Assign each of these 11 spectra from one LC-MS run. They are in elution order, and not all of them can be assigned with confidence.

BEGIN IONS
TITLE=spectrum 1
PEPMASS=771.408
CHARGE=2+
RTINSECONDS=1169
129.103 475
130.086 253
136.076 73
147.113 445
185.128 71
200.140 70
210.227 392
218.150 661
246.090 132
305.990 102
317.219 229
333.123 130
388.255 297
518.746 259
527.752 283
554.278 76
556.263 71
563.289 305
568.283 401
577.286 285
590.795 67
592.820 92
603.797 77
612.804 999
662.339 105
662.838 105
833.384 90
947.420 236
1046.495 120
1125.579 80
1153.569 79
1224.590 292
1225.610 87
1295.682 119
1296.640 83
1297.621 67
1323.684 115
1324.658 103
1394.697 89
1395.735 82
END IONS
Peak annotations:
mz,ion
147.113,y1 +K
218.150,y2 +A
317.219,y3 +V
388.255,y4 +A
592.820,y11++
185.128,b2 +LA
527.752,b10++
1153.569,b11 +V
577.286,b11++
1224.590,b12 +A
612.804,b12++
1323.684,b13 +V
662.339,b13++
1394.697,b14 +A
129.103,y1-H2O
130.086,y1-NH3
200.140,y2-H2O
518.746,b10-H2O++
568.283,b11-H2O++
603.797,b12-H2O++
1295.682,a13
662.838,b13++ M+1
Proposed peptide: LAGDDRHTTSVAVAK as its M+1 isotope
Estimated confidence: 0.99
Chemical formula: C64H109N21O23 | Calculated mass: 1539.8005 Da | Bond coverage: 7 of 14

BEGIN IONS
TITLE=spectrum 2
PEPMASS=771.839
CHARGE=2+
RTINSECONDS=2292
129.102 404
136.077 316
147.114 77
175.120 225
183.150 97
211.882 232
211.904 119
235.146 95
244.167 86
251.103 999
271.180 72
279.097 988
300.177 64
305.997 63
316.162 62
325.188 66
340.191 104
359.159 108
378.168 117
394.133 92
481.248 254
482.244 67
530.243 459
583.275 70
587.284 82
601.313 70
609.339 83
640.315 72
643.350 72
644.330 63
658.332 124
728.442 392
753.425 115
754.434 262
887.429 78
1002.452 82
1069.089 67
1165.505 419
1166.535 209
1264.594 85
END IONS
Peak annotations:
mz,ion
147.114,y1 +K
609.339,y4 +K(+57.02)YN
887.429,y6 +DY
1002.452,y7 +D
1165.505,y8 +Y
1264.594,y9 +V
279.097,b2 +DY
378.168,b3 +V
129.102,y1-H2O
251.103,a2
136.077,Y immonium
Proposed peptide: DYVYDDYK(+57.02)YNK
Estimated confidence: 0.30

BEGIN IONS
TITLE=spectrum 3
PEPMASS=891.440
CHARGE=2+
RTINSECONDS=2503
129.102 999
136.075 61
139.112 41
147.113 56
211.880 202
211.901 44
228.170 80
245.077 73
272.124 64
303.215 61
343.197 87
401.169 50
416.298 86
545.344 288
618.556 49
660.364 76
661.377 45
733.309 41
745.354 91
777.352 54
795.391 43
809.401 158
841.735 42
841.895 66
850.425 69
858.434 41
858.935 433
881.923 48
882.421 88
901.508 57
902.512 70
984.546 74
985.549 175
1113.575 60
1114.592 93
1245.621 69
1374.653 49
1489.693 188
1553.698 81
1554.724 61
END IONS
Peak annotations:
mz,ion
147.113,y1 +K
303.215,y2 +R
416.298,y3 +L
545.344,y4 +E
660.364,y5 +D
901.508,y7 +QL
228.170,b2 +VK
343.197,b3 +D
129.102,y1-H2O
858.434,prec-CH4SO++
881.923,prec-NH3++
858.935,prec-CH4SO++ M+1
882.421,prec-NH3++ M+1
902.512,y7 M+1
Proposed peptide: VKDEM(+15.99)EMQLDELRK as its M+2 isotope
Estimated confidence: 0.55
Not ruled out: VKDEMEM(+15.99)QLDELRK as its M+2 isotope - 0.40
Localization is not certain.

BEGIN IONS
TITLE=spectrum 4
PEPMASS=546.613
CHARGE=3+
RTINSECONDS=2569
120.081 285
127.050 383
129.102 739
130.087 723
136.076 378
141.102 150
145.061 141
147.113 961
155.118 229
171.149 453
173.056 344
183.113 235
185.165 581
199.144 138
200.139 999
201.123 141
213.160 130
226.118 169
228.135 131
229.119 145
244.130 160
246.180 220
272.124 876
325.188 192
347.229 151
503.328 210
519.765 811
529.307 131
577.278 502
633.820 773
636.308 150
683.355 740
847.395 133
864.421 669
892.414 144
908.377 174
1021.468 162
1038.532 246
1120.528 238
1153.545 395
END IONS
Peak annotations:
mz,ion
147.113,y1 +K
246.180,y2 +V
347.229,y3 +T
519.765,y9++
1153.545,y10 +N(+0.98)
577.278,y10++
633.820,y11++ +I
683.355,y12++ +V
173.056,b2 +GD
272.124,b3 +V
129.102,y1-H2O
130.087,y1-NH3
145.061,a2
244.130,a3
171.149,int(VV-CO)
183.113,int(TV-H2O)
185.165,int(VI-CO)
199.144,int(VV)
201.123,int(TV)
213.160,int(VI)
229.119,int(IN(+0.98))
136.076,Y immonium
Proposed peptide: GDVVIN(+0.98)GADRYETVK as its M+1 isotope
Estimated confidence: 0.80

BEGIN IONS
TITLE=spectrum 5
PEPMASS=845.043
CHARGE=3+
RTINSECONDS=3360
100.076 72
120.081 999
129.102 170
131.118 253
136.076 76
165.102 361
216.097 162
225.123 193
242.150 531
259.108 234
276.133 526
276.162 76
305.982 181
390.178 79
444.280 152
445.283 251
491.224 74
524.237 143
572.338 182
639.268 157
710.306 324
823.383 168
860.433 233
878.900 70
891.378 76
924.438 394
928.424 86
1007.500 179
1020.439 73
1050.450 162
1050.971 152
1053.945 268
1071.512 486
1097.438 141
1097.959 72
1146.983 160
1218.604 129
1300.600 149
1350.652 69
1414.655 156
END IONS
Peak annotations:
mz,ion
1020.439,y9
1050.450,b9
120.081,F immonium
136.076,Y immonium
Proposed peptide: ATNFDEVC(+57.02)LGYNKEEAMAEANR as its M+1 isotope
Estimated confidence: 0.30
Not ruled out: ATNFDEVC(+57.02)LGYN(+0.98)KEEAMAEANR - 0.15
The 1 Da shift has two readings: isotope or deamidation.

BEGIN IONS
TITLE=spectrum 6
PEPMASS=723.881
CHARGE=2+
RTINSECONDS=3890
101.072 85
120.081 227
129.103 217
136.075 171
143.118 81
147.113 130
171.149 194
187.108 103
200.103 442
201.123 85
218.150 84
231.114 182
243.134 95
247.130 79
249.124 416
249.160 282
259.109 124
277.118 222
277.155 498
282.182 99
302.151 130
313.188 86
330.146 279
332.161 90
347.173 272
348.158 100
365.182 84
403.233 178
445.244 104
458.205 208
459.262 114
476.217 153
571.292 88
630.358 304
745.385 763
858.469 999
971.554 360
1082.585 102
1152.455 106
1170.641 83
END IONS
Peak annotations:
mz,ion
147.113,y1 +K
218.150,y2 +A
403.233,y4 +NA
630.358,y6 +NI
745.385,y7 +N(+0.98)
858.469,y8 +L
971.554,y9 +I
1170.641,y11 +AQ
277.118,b2 +EF
348.158,b3 +A
476.217,b4 +Q
129.103,y1-H2O
201.123,y2-NH3
1082.585,y10-NH3
259.109,b2-H2O
330.146,b3-H2O
458.205,b4-H2O
571.292,b5-H2O
249.124,a2
200.103,int(AQ)
313.188,int(AQI)
347.173,int(FAQ)
101.072,Q immonium
120.081,F immonium
Proposed peptide: EFAQILN(+0.98)NINAAK
Estimated confidence: 0.98
Chemical formula: C64H103N17O21 | Calculated mass: 1445.7514 Da | Bond coverage: 9 of 12

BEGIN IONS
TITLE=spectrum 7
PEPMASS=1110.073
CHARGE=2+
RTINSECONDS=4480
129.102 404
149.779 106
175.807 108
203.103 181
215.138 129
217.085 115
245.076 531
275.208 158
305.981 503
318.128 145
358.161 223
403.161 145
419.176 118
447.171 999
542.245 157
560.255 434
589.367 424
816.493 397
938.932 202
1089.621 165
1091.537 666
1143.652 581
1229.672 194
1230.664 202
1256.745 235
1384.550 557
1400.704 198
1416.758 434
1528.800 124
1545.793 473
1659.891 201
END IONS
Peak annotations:
mz,ion
275.208,y2 +KK
589.367,y5 +NSI
816.493,y7 +NI
1143.652,y10 +NNV
1256.745,y11 +I
1416.758,y12 +C(+57.02)
1545.793,y13 +E
203.103,b2 +TT
318.128,b3 +D
447.171,b4 +E
560.255,b5 +I
129.102,y1-H2O
542.245,b5-H2O
419.176,a4
245.076,int(DE)
358.161,int(DEI)
403.161,int(LEC(+57.02))
Proposed peptide: TTDEILEC(+57.02)INNVNINSIKK as its M+1 isotope
Estimated confidence: 0.99
Chemical formula: C93H160N26O34S | Calculated mass: 2217.1311 Da | Bond coverage: 11 of 18

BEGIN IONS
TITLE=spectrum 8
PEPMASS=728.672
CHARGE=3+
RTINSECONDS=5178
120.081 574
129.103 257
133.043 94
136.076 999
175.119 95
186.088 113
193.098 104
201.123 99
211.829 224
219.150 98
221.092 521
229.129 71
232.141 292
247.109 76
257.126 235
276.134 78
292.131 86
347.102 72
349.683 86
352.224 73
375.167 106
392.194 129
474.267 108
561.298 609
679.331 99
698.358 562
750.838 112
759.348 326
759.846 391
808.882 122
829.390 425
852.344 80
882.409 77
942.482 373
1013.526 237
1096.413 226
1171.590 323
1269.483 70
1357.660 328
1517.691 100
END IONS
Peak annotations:
mz,ion
175.119,y1 +R
232.141,y2 +G
474.267,y4 +IE
561.298,y5 +S
698.358,y6 +H
349.683,y6++
829.390,y7 +M
942.482,y8 +L
1013.526,y9 +A
1171.590,y11 +GT
1357.660,y13 +GE
679.331,y13++
1517.691,y14 +C(+57.02)
759.348,y14++
808.882,y15++ +V
882.409,y16++ +F
221.092,b2 +YG
292.131,b3 +A
750.838,y14-NH3++
193.098,a2
186.088,int(GAG)
201.123,int(SI)
257.126,int(GAGA)
276.134,int(GAF)
347.102,int(C(+57.02)GE)
120.081,F immonium
133.043,C(cam) immonium
136.076,Y immonium
759.846,y14++ M+1
Proposed peptide: YGAGAFVC(+57.02)GEGTALMHSIEGR as its M+1 isotope
Estimated confidence: 0.99
Chemical formula: C93H143N27O30S2 | Calculated mass: 2181.9936 Da | Bond coverage: 15 of 20

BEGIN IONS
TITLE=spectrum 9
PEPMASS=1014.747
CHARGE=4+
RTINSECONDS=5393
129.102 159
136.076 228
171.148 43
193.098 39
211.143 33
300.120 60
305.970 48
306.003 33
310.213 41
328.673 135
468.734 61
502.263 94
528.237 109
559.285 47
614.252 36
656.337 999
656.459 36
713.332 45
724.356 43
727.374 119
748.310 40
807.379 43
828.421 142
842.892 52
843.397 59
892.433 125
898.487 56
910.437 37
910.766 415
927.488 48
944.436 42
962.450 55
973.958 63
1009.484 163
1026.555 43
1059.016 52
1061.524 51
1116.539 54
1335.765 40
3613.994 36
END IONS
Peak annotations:
mz,ion
502.263,y5
559.285,y6 +G
656.337,y7 +P
328.673,y7++
727.374,y8 +A
828.421,y9 +T
927.488,y10 +V
1026.555,y11 +V
1335.765,y14 +PIV
748.310,b7
962.450,b9 +TI
1061.524,b10 +V
129.102,y1-H2O
944.436,b9-H2O
193.098,a2
211.143,int(PI)
300.120,int(PSD)
310.213,int(PIV)
136.076,Y immonium
Proposed peptide: GYPSDVETIVSDEGYGAN(+0.98)EYIETTKPIVVVTAPGPNSGK as its M+1 isotope
Estimated confidence: 0.70
Not ruled out: GYPSDVETIVSDEGYGANEYIETTKPIVVVTAPGPNSGK as its M+2 isotope - 0.20
The 1 Da shift has two readings: isotope or deamidation.

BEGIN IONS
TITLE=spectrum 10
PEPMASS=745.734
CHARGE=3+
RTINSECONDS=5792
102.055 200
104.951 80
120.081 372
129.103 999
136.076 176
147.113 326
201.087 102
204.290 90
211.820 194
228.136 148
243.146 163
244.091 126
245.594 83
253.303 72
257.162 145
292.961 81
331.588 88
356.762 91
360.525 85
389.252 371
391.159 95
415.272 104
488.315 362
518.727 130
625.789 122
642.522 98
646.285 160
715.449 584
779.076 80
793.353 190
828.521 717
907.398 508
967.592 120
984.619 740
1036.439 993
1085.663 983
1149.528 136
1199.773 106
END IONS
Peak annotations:
mz,ion
147.113,y1 +K
389.252,y3 +NK
488.315,y4 +V
715.449,y6 +NI
828.521,y7 +L
984.619,y9 +GV
1085.663,y10 +T
646.285,b5
793.353,b6 +F
907.398,b7 +N
1036.439,b8 +E
518.727,b8++
1149.528,b9 +L
625.789,b10++ +T
129.103,y1-H2O
967.592,y9-NH3
228.136,int(LN)
243.146,int(NK)
244.091,int(NE)
391.159,int(EFN)
102.055,E immonium
120.081,F immonium
Proposed peptide: KC(+57.02)LDEFNELTGVLNIVNKK as its M+1 isotope
Estimated confidence: 0.99
Chemical formula: C98H164N26O31S | Calculated mass: 2233.1777 Da | Bond coverage: 11 of 18

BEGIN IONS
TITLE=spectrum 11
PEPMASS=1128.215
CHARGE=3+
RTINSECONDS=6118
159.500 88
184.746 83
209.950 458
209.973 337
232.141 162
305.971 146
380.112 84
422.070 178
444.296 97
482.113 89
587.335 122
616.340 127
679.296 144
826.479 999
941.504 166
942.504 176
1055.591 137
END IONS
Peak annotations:
mz,ion
232.141,y2 +GR
444.296,y4 +IV
616.340,y6 +GD
826.479,y8 +PL
941.504,y9 +D
942.504,y9 M+1
Proposed peptide: IC(+57.02)LSNDGIVIDTGM(+15.99)TTLEDFDLDPLGDIVGR as its M+2 isotope
Estimated confidence: 0.60

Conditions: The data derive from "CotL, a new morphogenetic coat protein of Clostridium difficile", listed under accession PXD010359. This sample is of Clostridioides difficile 630 origin. The study characterises CotL, a spore coat protein of Clostridioides difficile needed for assembly of the spore coat and exosporium. Shotgun proteomics of purified spores was used to identify spore proteins. Only one run, from strain 630 spores, is deposited here. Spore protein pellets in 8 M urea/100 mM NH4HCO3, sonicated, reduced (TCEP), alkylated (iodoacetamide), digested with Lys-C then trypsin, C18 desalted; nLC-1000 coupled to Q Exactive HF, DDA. Conditions of this sample: strain: 630; material: spores; extract: total spore proteins, urea 8 M. Digestion enzyme: trypsin. Instrument: Q Exactive HF (fragmentation by HCD).